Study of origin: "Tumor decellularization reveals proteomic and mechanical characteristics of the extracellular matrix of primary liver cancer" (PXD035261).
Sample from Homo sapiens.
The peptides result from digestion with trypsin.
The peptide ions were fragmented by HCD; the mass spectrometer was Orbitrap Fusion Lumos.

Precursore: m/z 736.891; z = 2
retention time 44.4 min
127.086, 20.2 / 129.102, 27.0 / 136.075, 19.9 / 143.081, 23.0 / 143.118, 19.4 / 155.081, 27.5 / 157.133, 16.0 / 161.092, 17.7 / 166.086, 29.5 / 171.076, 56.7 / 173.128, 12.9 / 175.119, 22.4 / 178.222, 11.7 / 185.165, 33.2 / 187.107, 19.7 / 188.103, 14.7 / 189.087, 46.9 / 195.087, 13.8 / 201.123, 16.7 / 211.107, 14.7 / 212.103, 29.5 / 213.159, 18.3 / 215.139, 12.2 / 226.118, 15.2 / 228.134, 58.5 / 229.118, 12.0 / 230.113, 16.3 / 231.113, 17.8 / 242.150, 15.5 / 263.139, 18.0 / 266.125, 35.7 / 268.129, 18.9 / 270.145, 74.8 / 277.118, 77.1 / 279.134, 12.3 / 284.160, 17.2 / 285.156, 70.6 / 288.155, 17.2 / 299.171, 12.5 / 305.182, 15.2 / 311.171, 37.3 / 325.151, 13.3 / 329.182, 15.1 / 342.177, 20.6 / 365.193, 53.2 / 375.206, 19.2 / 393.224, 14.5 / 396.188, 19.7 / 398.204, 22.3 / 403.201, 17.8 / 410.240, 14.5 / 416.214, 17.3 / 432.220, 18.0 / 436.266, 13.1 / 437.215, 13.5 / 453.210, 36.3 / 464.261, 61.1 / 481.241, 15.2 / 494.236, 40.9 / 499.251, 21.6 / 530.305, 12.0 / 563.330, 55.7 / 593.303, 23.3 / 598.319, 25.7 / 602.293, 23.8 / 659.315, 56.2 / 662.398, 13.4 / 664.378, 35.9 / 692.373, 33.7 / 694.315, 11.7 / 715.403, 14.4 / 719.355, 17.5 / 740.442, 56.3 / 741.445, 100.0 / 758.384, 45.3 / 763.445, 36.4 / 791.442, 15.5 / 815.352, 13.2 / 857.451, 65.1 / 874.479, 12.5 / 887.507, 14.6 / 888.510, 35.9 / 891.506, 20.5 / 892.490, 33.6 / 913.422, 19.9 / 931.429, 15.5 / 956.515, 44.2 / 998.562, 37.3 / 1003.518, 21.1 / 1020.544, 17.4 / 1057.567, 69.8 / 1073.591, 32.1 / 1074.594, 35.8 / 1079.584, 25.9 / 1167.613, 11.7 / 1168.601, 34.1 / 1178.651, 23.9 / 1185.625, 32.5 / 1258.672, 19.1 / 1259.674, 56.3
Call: TSVQTVVVGHAVEF
Est. probability: 0.99
Chemical formula: C66H105N17O21 | Monoisotopic mass: 1471.7671 Da | Measured neutral mass: 1471.767 Da | Specificity: one end was not made by the enzyme
Ion assignments: 166.086 [y1], 602.293 [y5], 659.315 [y6], 758.384 [y7], 857.451 [y8], 956.515 [y9], 1057.567 [y10], 1185.625 [y11], 189.087 [b2], 288.155 [b3], 416.214 [b4], 715.403 [b7], 1079.584 [b11], 1178.651 [b12], 277.118 [y2-H2O], 1167.613 [y11-H2O], 1168.601 [y11-NH3], 171.076 [b2-H2O], 270.145 [b3-H2O], 398.204 [b4-H2O], 499.251 [b5-H2O], 598.319 [b6-H2O], 161.092 [a2], 266.125 [int GHA], 311.171 [int VQT-H2O], 329.182 [int VQT], 365.193 [int VGHA], 393.224 [int VVGH], 437.215 [int HAVE]